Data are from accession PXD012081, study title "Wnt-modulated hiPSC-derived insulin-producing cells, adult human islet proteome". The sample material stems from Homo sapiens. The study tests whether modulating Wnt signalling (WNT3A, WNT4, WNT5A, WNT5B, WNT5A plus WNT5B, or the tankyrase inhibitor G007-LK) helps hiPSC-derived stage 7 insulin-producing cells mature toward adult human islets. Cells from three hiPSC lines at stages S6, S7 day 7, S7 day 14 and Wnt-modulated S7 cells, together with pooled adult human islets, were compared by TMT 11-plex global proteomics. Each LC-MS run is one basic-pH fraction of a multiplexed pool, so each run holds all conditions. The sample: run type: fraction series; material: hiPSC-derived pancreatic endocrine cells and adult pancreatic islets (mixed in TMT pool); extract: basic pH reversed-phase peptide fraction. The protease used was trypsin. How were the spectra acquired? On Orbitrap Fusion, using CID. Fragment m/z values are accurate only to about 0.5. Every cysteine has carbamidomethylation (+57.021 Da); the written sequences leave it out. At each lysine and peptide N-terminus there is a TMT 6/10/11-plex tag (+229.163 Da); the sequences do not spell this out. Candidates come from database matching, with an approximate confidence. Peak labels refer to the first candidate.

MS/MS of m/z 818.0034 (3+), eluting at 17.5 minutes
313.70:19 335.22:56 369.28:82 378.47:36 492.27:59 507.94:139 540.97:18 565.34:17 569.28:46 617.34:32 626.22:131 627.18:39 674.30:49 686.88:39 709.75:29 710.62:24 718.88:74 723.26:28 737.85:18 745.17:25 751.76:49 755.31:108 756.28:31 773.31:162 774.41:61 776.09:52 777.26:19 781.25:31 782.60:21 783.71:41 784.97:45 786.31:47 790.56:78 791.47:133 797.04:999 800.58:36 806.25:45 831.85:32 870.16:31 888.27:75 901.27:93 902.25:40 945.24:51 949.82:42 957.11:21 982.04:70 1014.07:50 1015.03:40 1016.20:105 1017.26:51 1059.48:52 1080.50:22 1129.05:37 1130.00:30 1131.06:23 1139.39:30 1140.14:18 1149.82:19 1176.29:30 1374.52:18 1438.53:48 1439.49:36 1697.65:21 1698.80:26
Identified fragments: 335.22: y(2) +CR; 569.28: y(4) +PH; 626.22: y(5) +G; 755.31: y(6) +E; 870.16: y(7) +D; 507.94: y(9)^2 +GS; 718.88: y(12)^2 +CM[Oxidation]D; 617.34: b(3) +LCN; 674.30: b(4) +G; 773.31: b(5) +V; 901.27: b(6) +Q; 1438.53: b(10); 791.47: b(12)^2 +GS; 1697.65: b(13) +D; 1059.48: b(17)^2; 1139.39: b(18)^2 +C; 369.28: y(6)-H2O^2; 709.75: y(12)-H2O^2; 627.18: y(5) 13C; 774.41: b(5) 13C; 902.25: b(6) 13C; 1439.49: b(10) 13C; 1698.80: b(13) 13C
Top candidate: LCNGVQDCM[Oxidation]DGSDEGPHCR - firm, 99%
PTMs: oxidation on M9; Formula: C91[13C]4H151N30[15N]O37S4; Monoisotopic mass: 2450.9875 Da; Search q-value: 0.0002; Stretches of unproven order: L1-N3, C8-D10, G11-S12, P16-H17